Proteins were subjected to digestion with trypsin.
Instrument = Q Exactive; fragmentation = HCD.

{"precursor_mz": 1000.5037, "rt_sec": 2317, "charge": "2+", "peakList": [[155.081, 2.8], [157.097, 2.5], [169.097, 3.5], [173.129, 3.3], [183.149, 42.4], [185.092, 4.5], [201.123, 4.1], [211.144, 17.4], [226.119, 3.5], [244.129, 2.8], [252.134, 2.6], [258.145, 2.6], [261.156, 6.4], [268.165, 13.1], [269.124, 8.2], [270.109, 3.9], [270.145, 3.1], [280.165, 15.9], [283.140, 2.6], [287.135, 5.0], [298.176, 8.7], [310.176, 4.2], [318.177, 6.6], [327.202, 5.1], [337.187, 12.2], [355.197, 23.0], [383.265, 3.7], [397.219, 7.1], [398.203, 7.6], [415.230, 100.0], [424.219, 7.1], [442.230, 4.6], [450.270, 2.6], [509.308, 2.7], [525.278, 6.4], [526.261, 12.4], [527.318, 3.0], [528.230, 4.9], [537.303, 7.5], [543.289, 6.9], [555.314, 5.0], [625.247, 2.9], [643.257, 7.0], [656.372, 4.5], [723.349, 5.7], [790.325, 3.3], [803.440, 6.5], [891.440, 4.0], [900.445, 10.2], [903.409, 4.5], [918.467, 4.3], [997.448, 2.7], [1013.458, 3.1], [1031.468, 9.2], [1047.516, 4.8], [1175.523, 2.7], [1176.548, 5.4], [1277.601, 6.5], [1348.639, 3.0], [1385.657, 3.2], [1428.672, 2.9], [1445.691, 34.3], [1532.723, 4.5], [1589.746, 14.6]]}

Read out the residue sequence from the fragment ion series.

Since the precursor at m/z 1000.5037 has charge 2+, its neutral mass is 1998.993 Da.

From the C-terminus, the y series, with water plus one proton (19.018) as its origin:
y2 261.156: +242.138 = a gap that may be E + L/I, or K + N (this step gives no order)
y3 318.177: +57.021 = G
y4 415.230: +97.053 = P
y5 543.289: +128.059 = Q
y6 656.372: +113.083 = L/I
y7 803.440: +147.068 = F
y8 918.467: +115.027 = D
y9 1047.516: +129.049 = E
y10 1176.548: +129.032 = E
y11 1277.601: +101.053 = T
y12 1348.639: +71.038 = A
y13 1445.691: +97.052 = P
y14 1532.723: +87.032 = S
y15 1589.746: +57.023 = G
From the end of the y ladder to the whole peptide (MH+): 410.25 = a gap (residues unknown)

b-ion series, N-terminus onward, starting at 1.007 (a proton):
b2 201.123: +200.116 = a gap that may be L/I + S, or T + V (this step gives no order)
b3 298.176: +97.053 = P
b ion 555.314: +257.138 = a gap that may be E + K, or R + T (this step gives no order)

The complement of y 1589.746 lies 113.09 from b 298.176: L/I

These steps get as far as <gap 200.116>PLGSPATEEDFLQPG<gap 242.138>, leaving the gaps open. L is written for L/I.

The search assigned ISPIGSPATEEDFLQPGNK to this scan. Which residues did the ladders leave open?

200.116: IS, 200.116 by calculation
242.138: NK, 242.138 by calculation
The peptide's calculated mass is 1998.990 Da.

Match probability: 99%
Peaks accounted for:
* 155.081 = int PG
* 157.097 = int SP-CO
* 169.097 = int PA
* 173.129 = a2
* 183.149 = int PI-CO
* 185.092 = int SP
* 201.123 = b2
* 211.144 = int PI
* 226.119 = int QP
* 244.129 = y2-NH3
* 252.134 = int PAT-H2O
* 258.145 = int IGS
* 261.156 = y2
* 268.165 = int PIG
* 269.124 = int PGN
* 270.145 = int PAT
* 280.165 = b3-H2O
* 283.140 = int QPG
* 298.176 = b3
* 318.177 = y3
* 355.197 = int SPIG
* 397.219 = y4-H2O
* 398.203 = y4-NH3
* 415.230 = y4
* 450.270 = b5-H2O
* 526.261 = y5-NH3
* 527.318 = a6
* 528.230 = int PATEE
* 537.303 = b6-H2O
* 543.289 = y5
* 555.314 = b6
* 643.257 = int PATEED
* 656.372 = y6
* 723.349 = y13^2+
* 803.440 = y7
* 891.440 = y17-H2O^2+
* 900.445 = y17^2+
* 918.467 = y8
* 1047.516 = y9
* 1176.548 = y10
* 1277.601 = y11
* 1348.639 = y12
* 1428.672 = y13-NH3
* 1445.691 = y13
* 1532.723 = y14
* 1589.746 = y15